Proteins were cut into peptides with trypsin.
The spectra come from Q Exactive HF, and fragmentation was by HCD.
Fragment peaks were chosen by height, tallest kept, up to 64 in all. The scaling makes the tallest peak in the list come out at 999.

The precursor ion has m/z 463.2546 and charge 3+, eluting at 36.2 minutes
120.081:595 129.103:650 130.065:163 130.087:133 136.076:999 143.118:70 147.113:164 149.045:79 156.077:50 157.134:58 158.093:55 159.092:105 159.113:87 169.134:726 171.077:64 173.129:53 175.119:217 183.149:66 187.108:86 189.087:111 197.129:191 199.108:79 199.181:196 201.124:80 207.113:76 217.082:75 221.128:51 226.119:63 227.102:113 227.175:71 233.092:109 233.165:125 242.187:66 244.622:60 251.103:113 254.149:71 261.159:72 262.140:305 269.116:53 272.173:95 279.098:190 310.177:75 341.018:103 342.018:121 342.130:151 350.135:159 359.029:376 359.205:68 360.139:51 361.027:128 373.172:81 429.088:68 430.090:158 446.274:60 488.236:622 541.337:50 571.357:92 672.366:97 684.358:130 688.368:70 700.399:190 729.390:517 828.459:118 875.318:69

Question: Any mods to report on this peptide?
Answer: Yes, the following: deamidation on N2.

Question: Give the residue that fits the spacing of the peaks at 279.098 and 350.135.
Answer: Gap: 71.037 | Match: alanine (A) | Residue mass: 71.037

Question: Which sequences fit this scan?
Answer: YN(+0.98)ALKIPVPEDK
Confidence: almost certain

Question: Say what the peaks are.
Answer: {"136.076": "Imm-Y", "129.103": "y1-H2O", "488.236": "y4", "262.140": "y2", "279.098": "b2", "147.113": "y1", "350.135": "b3", "342.130": "int. PED", "130.087": "y1-NH3", "684.358": "y6", "251.103": "a2", "373.172": "y3-H2O", "244.622": "y4^2+"}

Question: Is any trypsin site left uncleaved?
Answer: Missed sites: 1, after K5.

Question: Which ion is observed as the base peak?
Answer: m/z 136.076 is Imm-Y: the immonium ion of tyrosine.

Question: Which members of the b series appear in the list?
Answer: b2 and b3.